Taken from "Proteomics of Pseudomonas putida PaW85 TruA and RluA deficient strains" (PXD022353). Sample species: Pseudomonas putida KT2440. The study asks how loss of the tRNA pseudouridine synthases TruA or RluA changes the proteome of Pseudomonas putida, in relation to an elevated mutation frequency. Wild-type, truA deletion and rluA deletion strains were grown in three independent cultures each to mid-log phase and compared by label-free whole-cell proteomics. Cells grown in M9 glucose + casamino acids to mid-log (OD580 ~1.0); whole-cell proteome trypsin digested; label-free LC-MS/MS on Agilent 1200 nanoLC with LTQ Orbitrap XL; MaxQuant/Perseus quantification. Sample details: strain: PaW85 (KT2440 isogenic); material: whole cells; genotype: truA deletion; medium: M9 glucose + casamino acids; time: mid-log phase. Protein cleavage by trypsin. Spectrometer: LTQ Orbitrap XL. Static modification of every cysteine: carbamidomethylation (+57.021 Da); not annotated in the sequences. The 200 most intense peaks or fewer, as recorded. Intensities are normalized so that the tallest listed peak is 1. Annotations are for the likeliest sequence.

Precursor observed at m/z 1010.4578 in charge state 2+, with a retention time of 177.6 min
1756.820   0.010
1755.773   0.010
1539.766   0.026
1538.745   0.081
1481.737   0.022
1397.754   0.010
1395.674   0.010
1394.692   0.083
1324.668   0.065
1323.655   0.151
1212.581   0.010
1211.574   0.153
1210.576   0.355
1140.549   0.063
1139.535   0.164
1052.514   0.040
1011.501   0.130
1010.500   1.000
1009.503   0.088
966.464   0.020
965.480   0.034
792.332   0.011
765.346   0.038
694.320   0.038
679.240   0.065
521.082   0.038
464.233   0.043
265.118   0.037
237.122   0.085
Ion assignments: 464.233 -> y3; 694.320 -> y5; 765.346 -> y6; 965.480 -> y8; 1052.514 -> y9; 1139.535 -> y10; 1210.576 -> y11; 1323.655 -> y12; 1394.692 -> y13; 1481.737 -> y14; 1538.745 -> y15; 1755.773 -> y17; 265.118 -> b2; 679.240 -> b7-H2O; 792.332 -> b8-H2O; 237.122 -> a2; 1211.574 -> y11 isotope; 1212.581 -> y11 2nd isotope; 1324.668 -> y12 isotope
Plausible peptides: {"TYGCGSAIASSSLATEWMK": "99%"}
Chemical formula: C86H134N22O30S2 | Monoisotopic mass: 2018.9078 Da | Bond coverage: 12 of 18 | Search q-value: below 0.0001 | Protein's organism: Pseudomonas putida | Order not shown by the fragments: T1-Y2, G3-C4, S12-L13, T15-E16, W17-K19